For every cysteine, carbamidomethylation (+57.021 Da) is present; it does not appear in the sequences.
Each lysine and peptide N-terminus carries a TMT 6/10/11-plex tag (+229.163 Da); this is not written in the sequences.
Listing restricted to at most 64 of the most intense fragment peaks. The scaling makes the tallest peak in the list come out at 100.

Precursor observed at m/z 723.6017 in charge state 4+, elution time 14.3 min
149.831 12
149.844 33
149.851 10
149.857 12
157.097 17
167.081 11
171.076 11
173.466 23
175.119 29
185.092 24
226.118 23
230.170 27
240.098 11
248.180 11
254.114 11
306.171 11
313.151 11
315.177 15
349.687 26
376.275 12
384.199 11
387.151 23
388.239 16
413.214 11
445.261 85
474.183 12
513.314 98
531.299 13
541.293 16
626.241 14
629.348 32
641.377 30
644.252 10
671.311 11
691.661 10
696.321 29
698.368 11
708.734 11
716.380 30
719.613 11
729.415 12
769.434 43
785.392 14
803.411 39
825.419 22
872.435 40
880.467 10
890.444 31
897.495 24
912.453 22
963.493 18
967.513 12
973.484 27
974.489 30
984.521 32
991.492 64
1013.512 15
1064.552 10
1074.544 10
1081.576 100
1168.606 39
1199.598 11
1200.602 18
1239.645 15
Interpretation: SQPSSSSTPSSDSSTASPSQQQPQIR
Confidence: near certain, 99%
Modified residues: only the fixed ones; Calculated mass: 2890.3743 Da; Mass error: +1.2 ppm; Source protein: Mitochondrial inner membrane protease ATP23 (CTHT_0022430, G0S437); Neutral mass: 2890.378 Da; Specificity: one end was not made by the enzyme
Ions assigned:
y9+: 1081.58
y4+: 513.31
b2+: 445.26
b8+: 991.49
y6+: 769.43
b7-H2O+: 872.44
y10+: 1168.61
b6+: 803.41
y8+: 984.52
b4+: 629.35
b7+: 890.44
b5+: 716.38
b8-H2O+ isotope: 974.49
y5+: 641.38
y1+: 175.12
b8-H2O+: 973.48
cleaved tag: 230.17
internal-PS: 185.09
y7+: 897.50
internal-PSSD: 387.15
internal-QP: 226.12
a8+: 963.49
internal-PS-CO: 157.10
y9++: 541.29
y11+: 1239.65
b6-H2O+: 785.39
internal-PSSDS: 474.18
b5-H2O+: 698.37
internal-QPS: 313.15
internal-PS-H2O: 167.08
y7-NH3+: 880.47
y9-NH3+: 1064.55

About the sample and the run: Biological source: Thermochaetoides thermophila. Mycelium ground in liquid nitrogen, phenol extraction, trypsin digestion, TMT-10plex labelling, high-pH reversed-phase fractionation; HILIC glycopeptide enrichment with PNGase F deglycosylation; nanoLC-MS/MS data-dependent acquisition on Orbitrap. Conditions of this sample: strain: CGMCC 3.17990; material: mycelium; medium: CCM medium; time: 3 days growth; temperature: 30, 50 and 55 °C mixed in one TMT set; fraction: 4. Protein digestion was performed with trypsin. The instrument was Q Exactive Plus, and the fragmentation method was HCD.